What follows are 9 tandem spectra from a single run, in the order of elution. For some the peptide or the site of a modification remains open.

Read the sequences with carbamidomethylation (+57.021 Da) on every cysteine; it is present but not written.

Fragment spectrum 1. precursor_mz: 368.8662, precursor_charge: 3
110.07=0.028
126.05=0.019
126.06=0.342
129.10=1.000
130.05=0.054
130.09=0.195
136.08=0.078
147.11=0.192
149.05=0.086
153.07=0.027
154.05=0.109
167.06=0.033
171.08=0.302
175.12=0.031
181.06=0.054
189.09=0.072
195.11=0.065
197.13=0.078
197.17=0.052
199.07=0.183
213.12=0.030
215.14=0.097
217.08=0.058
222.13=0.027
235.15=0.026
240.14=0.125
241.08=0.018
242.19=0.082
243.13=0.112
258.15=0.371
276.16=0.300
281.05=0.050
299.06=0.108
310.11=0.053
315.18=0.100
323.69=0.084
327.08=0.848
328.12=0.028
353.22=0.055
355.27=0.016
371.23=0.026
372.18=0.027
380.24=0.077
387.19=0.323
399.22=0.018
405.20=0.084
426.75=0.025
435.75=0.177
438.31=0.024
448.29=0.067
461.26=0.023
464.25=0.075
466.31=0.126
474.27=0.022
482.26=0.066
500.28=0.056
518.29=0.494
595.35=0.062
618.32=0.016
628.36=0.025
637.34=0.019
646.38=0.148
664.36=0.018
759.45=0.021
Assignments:
147.11 y1
276.16 y2
405.20 y3
518.29 y4
646.38 y5
323.69 y5^2
380.24 y6^2
217.08 b2
129.10 y1-18
130.09 y1-17
258.15 y2-18
387.19 y3-18
500.28 y4-18
315.18 y5-17^2
371.23 y6-18^2
435.75 y7-18^2
199.07 b2-18
328.12 b3-18
189.09 a2
355.27 int. LKL
372.18 int. LEE
Assignment: ESELKLEEK, near certain

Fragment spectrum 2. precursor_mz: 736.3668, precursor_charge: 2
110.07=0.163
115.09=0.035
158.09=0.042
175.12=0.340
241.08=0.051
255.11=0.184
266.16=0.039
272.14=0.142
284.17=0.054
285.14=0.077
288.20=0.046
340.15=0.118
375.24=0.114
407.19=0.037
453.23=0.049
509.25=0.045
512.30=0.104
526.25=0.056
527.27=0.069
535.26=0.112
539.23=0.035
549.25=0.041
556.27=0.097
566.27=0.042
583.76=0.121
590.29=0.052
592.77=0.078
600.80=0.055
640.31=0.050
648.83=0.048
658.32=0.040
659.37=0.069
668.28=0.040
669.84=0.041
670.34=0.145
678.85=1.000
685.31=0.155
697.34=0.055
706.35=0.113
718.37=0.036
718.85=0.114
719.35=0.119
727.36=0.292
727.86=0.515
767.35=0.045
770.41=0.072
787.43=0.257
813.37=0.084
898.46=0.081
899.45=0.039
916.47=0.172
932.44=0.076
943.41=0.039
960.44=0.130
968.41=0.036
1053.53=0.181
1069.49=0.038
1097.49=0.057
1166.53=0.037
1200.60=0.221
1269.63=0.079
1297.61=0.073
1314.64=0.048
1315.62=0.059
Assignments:
175.12 y1
288.20 y2
375.24 y3
512.30 y4
659.37 y5
787.43 y6
916.47 y7
1053.53 y8
527.27 y8^2
1200.60 y9
600.80 y9^2
678.85 y10^2
272.14 b2
556.27 b4
685.31 b5
813.37 b6
407.19 b6^2
960.44 b7
1097.49 b8
549.25 b8^2
592.77 b9^2
1297.61 b10
158.09 y1-17
770.41 y6-17
898.46 y7-18
899.45 y7-17
669.84 y10-18^2
670.34 y10-17^2
255.11 b2-17
539.23 b4-17
668.28 b5-17
943.41 b7-17
1166.53 b9-18
583.76 b9-18^2
640.31 b10-18^2
932.44 a7
1269.63 a10
727.36 precursor-18^2
727.86 precursor-17^2
285.14 int. FH
110.07 imm(H)
Assignment: DRFHEQFHSLR, near certain

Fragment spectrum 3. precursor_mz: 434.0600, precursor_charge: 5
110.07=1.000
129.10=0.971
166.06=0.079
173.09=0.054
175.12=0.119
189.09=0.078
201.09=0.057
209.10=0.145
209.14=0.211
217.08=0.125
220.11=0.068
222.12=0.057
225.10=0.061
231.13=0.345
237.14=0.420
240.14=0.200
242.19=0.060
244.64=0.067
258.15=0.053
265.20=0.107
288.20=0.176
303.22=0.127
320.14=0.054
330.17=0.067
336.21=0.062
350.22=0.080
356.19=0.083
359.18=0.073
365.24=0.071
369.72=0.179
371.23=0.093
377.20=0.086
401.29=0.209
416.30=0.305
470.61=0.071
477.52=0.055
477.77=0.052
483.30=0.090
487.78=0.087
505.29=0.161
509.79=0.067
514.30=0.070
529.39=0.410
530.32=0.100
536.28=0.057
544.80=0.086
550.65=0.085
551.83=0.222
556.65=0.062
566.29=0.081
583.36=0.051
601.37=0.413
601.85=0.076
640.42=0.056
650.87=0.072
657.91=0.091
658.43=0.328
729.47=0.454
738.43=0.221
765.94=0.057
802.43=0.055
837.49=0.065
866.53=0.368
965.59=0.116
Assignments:
303.22 y2
416.30 y3
529.39 y4
265.20 y4^2
658.43 y5
729.47 y6
365.24 y6^2
866.53 y7
965.59 y8
483.30 y8^2
551.83 y9^2
601.37 y10^2
657.91 y11^2
765.94 y13^2
556.65 y14^3
242.19 b2
371.23 b3
650.87 b11^2
129.10 y1-18
640.42 y5-18
173.09 int. AE-28
189.09 int. SE-28
201.09 int. AE
209.10 int. HA
209.14 int. VH-28
217.08 int. SE
225.10 int. HS
237.14 int. VH
240.14 int. KE-18
258.15 int. KE
330.17 int. SEL
336.21 int. VHV
350.22 int. LVH
110.07 imm(H)
Assignment: LKEKHSELVHVHAELLRK, near certain

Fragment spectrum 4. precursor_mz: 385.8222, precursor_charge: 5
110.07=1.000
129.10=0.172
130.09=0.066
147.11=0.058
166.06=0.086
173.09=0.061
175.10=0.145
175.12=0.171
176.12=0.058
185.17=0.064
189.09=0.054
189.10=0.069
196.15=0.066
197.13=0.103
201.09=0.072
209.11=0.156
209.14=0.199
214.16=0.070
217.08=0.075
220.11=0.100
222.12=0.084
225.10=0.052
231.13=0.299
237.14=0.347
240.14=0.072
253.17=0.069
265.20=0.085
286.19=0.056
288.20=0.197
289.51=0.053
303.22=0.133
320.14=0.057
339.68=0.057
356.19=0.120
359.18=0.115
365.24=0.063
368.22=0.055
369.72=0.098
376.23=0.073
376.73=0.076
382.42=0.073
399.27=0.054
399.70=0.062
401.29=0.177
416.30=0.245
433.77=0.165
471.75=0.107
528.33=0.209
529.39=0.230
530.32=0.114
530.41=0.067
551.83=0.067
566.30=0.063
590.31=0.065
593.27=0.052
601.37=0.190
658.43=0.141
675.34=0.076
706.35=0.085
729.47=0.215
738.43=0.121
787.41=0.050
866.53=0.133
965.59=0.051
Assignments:
147.11 y1
303.22 y2
416.30 y3
529.39 y4
265.20 y4^2
658.43 y5
729.47 y6
365.24 y6^2
866.53 y7
433.77 y7^2
289.51 y7^3
965.59 y8
551.83 y9^2
368.22 y9^3
601.37 y10^2
129.10 y1-18
130.09 y1-17
286.19 y2-17
399.27 y3-17
240.14 b2-18
189.10 b3-18^2
593.27 b5-18
706.35 b6-18
471.75 b8-18^2
382.42 precursor-17^5
173.09 int. AE-28
189.09 int. SE-28
201.09 int. AE
209.11 int. HA
209.14 int. VH-28
217.08 int. SE
225.10 int. HS
237.14 int. VH
110.07 imm(H)
Assignment: EKHSELVHVHAELLRK, near certain

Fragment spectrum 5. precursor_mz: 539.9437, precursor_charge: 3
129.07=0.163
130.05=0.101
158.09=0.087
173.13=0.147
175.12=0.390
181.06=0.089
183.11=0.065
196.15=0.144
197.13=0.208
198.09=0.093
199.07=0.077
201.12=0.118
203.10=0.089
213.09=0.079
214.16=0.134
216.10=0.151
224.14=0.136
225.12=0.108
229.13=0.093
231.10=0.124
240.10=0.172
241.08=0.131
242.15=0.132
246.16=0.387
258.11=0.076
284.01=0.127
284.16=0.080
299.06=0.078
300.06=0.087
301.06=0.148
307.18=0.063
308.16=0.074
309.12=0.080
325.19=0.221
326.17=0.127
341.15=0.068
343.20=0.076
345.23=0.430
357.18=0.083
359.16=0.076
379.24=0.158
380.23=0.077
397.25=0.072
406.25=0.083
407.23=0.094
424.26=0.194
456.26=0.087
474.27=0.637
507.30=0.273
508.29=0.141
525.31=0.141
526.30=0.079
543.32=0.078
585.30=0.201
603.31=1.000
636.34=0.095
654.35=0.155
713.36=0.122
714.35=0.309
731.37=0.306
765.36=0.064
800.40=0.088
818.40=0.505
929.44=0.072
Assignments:
175.12 y1
246.16 y2
345.23 y3
474.27 y4
603.31 y5
731.37 y6
818.40 y7
242.15 b2
343.20 b3
543.32 b5
158.09 y1-17
229.13 y2-17
456.26 y4-18
585.30 y5-18
713.36 y6-18
714.35 y6-17
357.18 y6-18^2
800.40 y7-18
929.44 y8-17
224.14 b2-18
225.12 b2-17
325.19 b3-18
326.17 b3-17
424.26 b4-18
525.31 b5-18
654.35 b6-18
214.16 a2
173.13 int. TV-28
183.11 int. TV-18
198.09 int. QS-18
201.12 int. TV
203.10 int. TQ[Deamidated]-28
213.09 int. TQ[Deamidated]-18
216.10 int. QS
231.10 int. TQ[Deamidated]
258.11 int. Q[Deamidated]Q
341.15 int. TQ[Deamidated]Q-18
359.16 int. TQ[Deamidated]Q
Assignment: QLTVTQ[Deamidated]QSQEEVAR, toss-up / QLTVTQQ[Deamidated]SQEEVAR, long shot
The site of the modification is ambiguous.

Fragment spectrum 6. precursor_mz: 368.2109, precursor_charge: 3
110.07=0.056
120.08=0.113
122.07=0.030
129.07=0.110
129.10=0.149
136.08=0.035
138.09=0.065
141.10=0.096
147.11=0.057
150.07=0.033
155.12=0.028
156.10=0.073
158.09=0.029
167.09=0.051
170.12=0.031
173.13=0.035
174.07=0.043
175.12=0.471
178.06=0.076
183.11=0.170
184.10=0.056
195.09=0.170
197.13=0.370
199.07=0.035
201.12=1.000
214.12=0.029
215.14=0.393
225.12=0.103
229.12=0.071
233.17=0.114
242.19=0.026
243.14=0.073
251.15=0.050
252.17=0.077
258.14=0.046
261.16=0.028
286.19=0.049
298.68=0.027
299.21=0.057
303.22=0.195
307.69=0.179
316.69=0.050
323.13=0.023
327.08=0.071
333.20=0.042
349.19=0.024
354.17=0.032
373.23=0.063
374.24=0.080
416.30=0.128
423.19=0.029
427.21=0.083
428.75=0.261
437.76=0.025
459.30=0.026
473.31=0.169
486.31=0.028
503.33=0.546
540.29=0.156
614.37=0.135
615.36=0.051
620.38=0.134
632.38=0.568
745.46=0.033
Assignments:
175.12 y1
303.22 y2
416.30 y3
503.33 y4
252.17 y4^2
632.38 y5
316.69 y5^2
745.46 y6
373.23 y6^2
437.76 y7^2
229.12 b2
158.09 y1-17
286.19 y2-17
486.31 y4-17
614.37 y5-18
307.69 y5-18^2
428.75 y7-18^2
201.12 a2
215.14 int. LQ[Deamidated]-28
242.19 int. LK
243.14 int. LQ[Deamidated]
Assignment: DLQ[Deamidated]IESLKR, near certain

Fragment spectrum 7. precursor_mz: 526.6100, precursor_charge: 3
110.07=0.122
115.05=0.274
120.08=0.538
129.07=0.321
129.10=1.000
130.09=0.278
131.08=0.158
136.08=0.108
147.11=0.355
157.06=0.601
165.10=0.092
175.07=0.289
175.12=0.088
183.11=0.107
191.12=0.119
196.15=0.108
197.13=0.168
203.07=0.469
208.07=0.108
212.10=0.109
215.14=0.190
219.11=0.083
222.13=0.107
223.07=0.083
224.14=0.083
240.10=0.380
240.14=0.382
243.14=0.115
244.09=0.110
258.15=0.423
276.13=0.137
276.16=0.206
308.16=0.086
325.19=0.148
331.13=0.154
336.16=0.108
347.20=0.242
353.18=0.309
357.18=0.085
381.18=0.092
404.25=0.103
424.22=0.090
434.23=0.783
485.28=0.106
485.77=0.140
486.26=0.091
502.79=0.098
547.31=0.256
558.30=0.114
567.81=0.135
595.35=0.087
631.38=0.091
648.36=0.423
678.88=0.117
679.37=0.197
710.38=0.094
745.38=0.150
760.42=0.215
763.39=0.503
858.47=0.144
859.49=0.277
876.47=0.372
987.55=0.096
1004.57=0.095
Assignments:
147.11 y1
347.20 y3
434.23 y4
547.31 y5
648.36 y6
763.39 y7
876.47 y8
129.10 y1-18
130.09 y1-17
258.15 y2-18
745.38 y7-18
858.47 y8-18
Assignment: [Acetyl]-SELSSRLDTLSAEK, near certain

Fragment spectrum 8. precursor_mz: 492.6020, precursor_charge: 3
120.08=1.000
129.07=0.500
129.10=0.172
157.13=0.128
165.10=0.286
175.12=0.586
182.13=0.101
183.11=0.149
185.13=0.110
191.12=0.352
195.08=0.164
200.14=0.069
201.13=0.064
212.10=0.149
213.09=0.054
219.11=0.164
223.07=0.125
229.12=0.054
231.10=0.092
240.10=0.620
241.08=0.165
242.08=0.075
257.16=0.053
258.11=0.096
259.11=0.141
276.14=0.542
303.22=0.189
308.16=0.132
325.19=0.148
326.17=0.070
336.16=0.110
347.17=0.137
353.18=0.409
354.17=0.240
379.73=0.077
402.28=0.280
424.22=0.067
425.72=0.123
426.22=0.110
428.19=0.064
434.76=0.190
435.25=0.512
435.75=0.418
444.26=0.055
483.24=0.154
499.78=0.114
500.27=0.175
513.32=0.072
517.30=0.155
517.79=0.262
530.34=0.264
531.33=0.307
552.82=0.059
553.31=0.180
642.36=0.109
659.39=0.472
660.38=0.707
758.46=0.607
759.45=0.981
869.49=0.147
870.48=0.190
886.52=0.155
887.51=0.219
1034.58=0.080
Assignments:
175.12 y1
303.22 y2
402.28 y3
531.33 y4
660.38 y5
759.45 y6
887.51 y7
444.26 y7^2
1034.58 y8
517.79 y8^2
553.31 y9^2
258.11 b2
513.32 y4-18
642.36 y5-18
869.49 y7-18
870.48 y7-17
435.25 y7-18^2
435.75 y7-17^2
240.10 b2-18
241.08 b2-17
353.18 b3-18
354.17 b3-17
424.22 b4-18
157.13 int. LA-28
185.13 int. LA
191.12 int. AF-28
201.13 int. VE-28
219.11 int. AF
229.12 int. VE
276.14 int. FQ
347.17 int. AFQ
120.08 imm(F)
Assignment: EQLAFQVEQ[Deamidated]VKR, likely / EQLAFQ[Deamidated]VEQVKR, long shot
The site of the modification is ambiguous.

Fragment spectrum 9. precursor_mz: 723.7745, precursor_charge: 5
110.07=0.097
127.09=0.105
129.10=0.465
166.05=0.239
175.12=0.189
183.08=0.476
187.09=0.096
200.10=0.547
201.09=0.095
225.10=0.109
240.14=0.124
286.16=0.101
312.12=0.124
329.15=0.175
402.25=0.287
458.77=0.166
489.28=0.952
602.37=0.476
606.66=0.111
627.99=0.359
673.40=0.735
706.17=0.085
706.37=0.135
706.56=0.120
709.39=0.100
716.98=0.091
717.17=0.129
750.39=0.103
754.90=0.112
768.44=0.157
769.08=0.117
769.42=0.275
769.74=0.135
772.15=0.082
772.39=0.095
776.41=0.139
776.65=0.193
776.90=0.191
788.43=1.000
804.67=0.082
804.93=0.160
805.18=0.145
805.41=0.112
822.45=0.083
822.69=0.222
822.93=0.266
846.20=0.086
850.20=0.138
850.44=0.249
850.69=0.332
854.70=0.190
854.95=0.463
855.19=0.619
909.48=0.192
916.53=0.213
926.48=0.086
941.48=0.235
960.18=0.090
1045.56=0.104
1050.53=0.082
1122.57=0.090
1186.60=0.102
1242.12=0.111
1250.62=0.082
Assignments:
175.12 y1
402.25 y4
489.28 y5
602.37 y6
673.40 y7
788.43 y8
916.53 y9
458.77 y9^2
1045.56 y10
709.39 y14^2
769.08 y22^3
926.48 y26^3
960.18 y27^3
200.10 b2
329.15 b3
1186.60 y12-17
183.08 b2-17
312.12 b3-17
201.09 int. EA
225.10 int. SH
110.07 imm(H)
Assignment: AQEALSHTEQSKSELSSRLDTLSAEKDALSGAVR, very likely

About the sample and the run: Organism of origin: Homo sapiens. Enzyme: trypsin. These are HCD spectra.